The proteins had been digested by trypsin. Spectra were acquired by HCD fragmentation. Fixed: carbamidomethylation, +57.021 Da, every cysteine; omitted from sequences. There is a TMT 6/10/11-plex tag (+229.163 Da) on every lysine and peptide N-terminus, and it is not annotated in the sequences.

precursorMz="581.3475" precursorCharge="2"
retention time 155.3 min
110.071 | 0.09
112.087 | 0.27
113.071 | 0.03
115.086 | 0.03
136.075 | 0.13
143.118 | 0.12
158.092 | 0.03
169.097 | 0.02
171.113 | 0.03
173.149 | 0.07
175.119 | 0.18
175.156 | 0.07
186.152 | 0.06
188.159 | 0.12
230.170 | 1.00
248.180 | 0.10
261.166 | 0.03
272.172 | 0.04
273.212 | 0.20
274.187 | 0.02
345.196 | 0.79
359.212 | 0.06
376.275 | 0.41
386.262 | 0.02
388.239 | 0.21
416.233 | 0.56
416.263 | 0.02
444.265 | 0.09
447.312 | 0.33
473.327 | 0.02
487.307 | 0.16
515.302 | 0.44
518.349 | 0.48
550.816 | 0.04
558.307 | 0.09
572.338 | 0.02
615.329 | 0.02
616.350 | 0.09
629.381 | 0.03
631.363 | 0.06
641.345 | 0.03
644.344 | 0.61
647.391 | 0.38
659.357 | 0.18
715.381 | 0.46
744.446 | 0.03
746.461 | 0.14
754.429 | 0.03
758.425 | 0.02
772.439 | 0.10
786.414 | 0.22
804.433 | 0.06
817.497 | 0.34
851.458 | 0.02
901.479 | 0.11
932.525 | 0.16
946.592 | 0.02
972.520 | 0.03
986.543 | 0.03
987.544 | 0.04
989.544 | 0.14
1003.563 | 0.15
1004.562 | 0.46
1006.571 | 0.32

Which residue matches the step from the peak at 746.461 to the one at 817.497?
That is a gap of 71.036, so it matches alanine (A) (residue mass 71.037).

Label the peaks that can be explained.
y1 376.28
y2 447.31
y3 518.35
y4 647.39
y5 746.46
y6 817.50
b1 345.20
b2 416.23
b3 515.30
b4 644.34
b5 715.38
b6 786.41
y4-H2O 629.38
a2 388.24
a3 487.31
a4 616.35
a6 758.43
precursor-H2O++ 572.34
int(AV-CO) 143.12
int(AV) 171.11
whole tag 230.17

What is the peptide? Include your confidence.
DAVEAAK
Estimated probability: 0.99

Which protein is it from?
Uncharacterized protein (CHLRE_01g040600v5, A0A2K3E7E5), residues 521 to 527 (shared; other genes: 1).

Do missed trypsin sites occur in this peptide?
No.